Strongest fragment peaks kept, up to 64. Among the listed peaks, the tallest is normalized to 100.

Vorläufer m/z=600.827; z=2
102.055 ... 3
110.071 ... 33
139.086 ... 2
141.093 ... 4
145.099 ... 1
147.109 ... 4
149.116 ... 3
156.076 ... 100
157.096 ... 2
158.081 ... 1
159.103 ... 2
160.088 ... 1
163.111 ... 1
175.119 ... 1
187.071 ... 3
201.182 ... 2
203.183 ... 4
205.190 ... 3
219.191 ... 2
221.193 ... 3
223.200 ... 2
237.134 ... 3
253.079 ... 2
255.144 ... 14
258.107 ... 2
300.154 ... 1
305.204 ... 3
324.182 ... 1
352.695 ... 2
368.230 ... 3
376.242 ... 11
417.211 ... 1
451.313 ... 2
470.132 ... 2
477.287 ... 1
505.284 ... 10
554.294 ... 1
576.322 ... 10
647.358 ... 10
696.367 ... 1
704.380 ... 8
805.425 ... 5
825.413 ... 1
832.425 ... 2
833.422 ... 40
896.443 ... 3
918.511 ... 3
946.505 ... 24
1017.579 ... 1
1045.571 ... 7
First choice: [iTRAQ8plex]-AEAAGELVH
Estimated confidence: confident
Modified residues: an iTRAQ 8-plex tag on the N-terminus
Molecular formula: C45[13C]7H85N14[15N]O17
Calculated monoisotopic mass: 1199.6453 Da
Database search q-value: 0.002
Protein match: Sphingomyelin phosphodiesterase (C7M84_010763, A0A423T323)
Location: 409-417
Protein's organism: Penaeus vannamei
Precursor neutral mass: 1199.639 Da
Order not shown by the fragments: none
Marked peaks:
  102.055 immonium E
  110.071 immonium H
  156.076 y1
  187.071 int. GE
  237.134 y2-18
  255.144 y2
  258.107 int. AGE
  300.154 int. GEL
  368.230 y3
  376.242 b1
  477.287 a2
  505.284 b2
  554.294 y5
  576.322 b3
  647.358 b4
  696.367 y7
  704.380 b5
  805.425 a6
  825.413 y8
  833.422 b6
  918.511 a7
  946.505 b7
  1017.579 a8
  1045.571 b8

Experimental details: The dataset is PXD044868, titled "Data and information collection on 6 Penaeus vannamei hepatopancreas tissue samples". Species: Penaeus vannamei. Experimental condition: material: hepatopancreas; treatment: white spot syndrome virus infection; time: 12 h post infection. Digestion of the proteins employed trypsin. The experiment used Q Exactive HF as its mass spectrometer.